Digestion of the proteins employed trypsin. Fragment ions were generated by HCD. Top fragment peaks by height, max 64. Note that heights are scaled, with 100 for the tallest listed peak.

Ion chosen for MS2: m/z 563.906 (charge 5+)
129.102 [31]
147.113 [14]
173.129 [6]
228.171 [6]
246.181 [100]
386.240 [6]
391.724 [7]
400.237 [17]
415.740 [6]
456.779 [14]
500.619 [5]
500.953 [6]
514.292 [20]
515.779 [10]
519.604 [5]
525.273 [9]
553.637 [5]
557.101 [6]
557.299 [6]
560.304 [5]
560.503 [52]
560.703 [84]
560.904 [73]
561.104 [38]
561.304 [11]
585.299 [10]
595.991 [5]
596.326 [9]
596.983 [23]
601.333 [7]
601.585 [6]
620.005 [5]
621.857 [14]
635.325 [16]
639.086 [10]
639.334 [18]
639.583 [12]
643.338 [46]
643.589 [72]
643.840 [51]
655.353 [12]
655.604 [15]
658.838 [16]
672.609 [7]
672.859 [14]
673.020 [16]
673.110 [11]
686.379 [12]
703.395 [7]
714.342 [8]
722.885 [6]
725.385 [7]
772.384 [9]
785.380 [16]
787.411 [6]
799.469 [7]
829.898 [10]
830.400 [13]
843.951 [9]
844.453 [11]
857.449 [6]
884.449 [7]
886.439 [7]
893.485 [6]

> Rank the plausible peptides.
KKKEEGVIDSSDKEIVAEAERLDVK (prob. 0.99)

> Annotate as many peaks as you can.
b(2)(2+) 129.102; y(1) 147.113; y(2)-H2O 228.171; y(2) 246.181; int KKE 386.240; b(7)-NH3(2+) 391.724; b(7)(2+) 400.237; y(7)(2+) 415.740; b(8)(2+) 456.779; y(13)(3+) 500.619; y(13)(3+) M+1 500.953; b(9)(2+) 514.292; y(9)(2+) 515.779; b(14)(3+) 525.273; precursor-H2O(5+) 560.304; precursor-NH3(5+) 560.503; precursor-NH3(5+) M+1 560.703; precursor-NH3(5+) M+2 560.904; precursor-NH3(5+) M+3 561.104; b(16)(3+) 595.991; b(16)(3+) M+1 596.326; y(16)(3+) 596.983; y(11)(2+) 621.857; y(17)(3+) 635.325; b(12)(2+) 658.838; y(18)(3+) 673.020; y(12)(2+) 686.379; b(13)(2+) 722.885; b(14)(2+) 787.411; b(7) 799.469; b(15)(2+) 843.951; b(15)(2+) M+1 844.453; b(23)(3+) 857.449; b(16)(2+) 893.485

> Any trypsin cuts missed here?
Cleavage was missed after K1, K2, K3, K13 and R21, for a total of 5.